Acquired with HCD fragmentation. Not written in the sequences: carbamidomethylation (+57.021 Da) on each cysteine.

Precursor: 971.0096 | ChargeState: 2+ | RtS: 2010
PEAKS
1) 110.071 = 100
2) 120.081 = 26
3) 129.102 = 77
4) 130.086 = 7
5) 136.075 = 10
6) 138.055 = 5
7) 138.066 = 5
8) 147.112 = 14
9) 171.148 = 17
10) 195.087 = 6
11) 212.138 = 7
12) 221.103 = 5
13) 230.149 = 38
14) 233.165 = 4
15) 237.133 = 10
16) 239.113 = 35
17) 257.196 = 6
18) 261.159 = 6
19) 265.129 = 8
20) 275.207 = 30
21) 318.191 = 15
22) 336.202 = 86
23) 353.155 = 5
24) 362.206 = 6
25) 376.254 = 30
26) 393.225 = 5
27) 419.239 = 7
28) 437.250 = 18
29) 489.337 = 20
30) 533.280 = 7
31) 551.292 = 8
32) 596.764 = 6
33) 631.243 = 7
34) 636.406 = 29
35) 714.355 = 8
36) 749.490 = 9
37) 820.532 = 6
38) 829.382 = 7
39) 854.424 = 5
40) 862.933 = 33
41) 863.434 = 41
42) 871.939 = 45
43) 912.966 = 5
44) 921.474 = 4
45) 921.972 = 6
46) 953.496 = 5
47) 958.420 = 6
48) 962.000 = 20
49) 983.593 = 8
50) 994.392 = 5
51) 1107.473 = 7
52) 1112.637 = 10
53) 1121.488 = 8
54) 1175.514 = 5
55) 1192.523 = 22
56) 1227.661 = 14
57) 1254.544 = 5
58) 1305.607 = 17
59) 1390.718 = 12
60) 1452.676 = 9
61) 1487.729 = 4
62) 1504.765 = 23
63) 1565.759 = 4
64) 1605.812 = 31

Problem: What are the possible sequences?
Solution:
* VVHTNYDEYAIFLTKK | very strong

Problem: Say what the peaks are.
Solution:
* 110.071 = immonium H
* 120.081 = immonium F
* 129.102 = y1-H2O
* 130.086 = y1-NH3
* 136.075 = immonium Y
* 147.112 = y1
* 171.148 = a2
* 212.138 = internal TK-H2O
* 221.103 = internal HT-H2O
* 230.149 = internal TK
* 233.165 = internal IF-CO
* 237.133 = internal VH
* 239.113 = internal HT
* 257.196 = y2-H2O
* 261.159 = internal IF
* 275.207 = y2
* 318.191 = b3-H2O
* 336.202 = b3
* 353.155 = internal HTN
* 362.206 = internal FLT
* 376.254 = y3
* 419.239 = b4-H2O
* 437.250 = b4
* 489.337 = y4
* 533.280 = b5-H2O
* 551.292 = b5
* 596.764 = b10^2
* 636.406 = y5
* 714.355 = b6
* 749.490 = y6
* 820.532 = y7
* 829.382 = b7
* 862.933 = y14-H2O^2
* 863.434 = y14-NH3^2
* 871.939 = y14^2
* 912.966 = y15-NH3^2
* 921.474 = y15^2
* 921.972 = y15^2+i
* 958.420 = b8
* 962.000 = precursor-H2O^2
* 983.593 = y8
* 1112.637 = y9
* 1121.488 = b9
* 1192.523 = b10
* 1227.661 = y10
* 1305.607 = b11
* 1390.718 = y11
* 1452.676 = b12
* 1487.729 = y12-NH3
* 1504.765 = y12
* 1565.759 = b13
* 1605.812 = y13

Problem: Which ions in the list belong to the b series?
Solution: b3, b4, b5, b6, b7, b8, b9, b10, b11, b12 and b13.